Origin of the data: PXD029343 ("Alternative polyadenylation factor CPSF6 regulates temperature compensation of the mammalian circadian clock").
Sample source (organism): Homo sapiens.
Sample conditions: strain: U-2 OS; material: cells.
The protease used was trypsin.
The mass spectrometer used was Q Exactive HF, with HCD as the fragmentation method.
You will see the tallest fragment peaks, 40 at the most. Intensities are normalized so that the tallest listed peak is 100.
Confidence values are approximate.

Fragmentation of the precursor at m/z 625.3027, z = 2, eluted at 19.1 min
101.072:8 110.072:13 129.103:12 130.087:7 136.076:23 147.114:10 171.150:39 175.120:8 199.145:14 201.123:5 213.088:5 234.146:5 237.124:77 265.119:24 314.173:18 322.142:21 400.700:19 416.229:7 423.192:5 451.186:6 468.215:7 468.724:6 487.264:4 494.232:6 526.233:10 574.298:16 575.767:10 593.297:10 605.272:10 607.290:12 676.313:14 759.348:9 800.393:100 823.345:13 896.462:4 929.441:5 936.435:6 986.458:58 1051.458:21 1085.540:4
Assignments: 147.114 = y1 +K; 234.146 = y2 +S; 468.215 = y4 +M[+31.9898]A; 605.272 = y5 +H; 676.313 = y6 +A; 823.345 = y7 +M[+15.9949]; 936.435 = y8 +L; 468.724 = y8^2+; 1051.458 = y9 +D; 526.233 = y9^2+; 575.767 = y10^2+ +V; 199.145 = b2 +VV; 314.173 = b3 +D; 574.298 = b5 +LM[+15.9949]; 129.103 = y1-18; 130.087 = y1-17; 451.186 = y4-17; 759.348 = y7-64; 494.232 = y9-64^2+; 171.150 = a2; 110.072 = immonium H
Top candidate: VVDLM[+15.9949]AHM[+31.9898]ASK
Assignment confidence: strong
Competing matches: none
Elemental formula: C51H88N14O18S2 | Calculated mass: 1248.5842 Da | Error: +5.3 ppm | Explained intensity: 39% | Bonds covered: 9 of 10 | Neutral mass: 1248.591 Da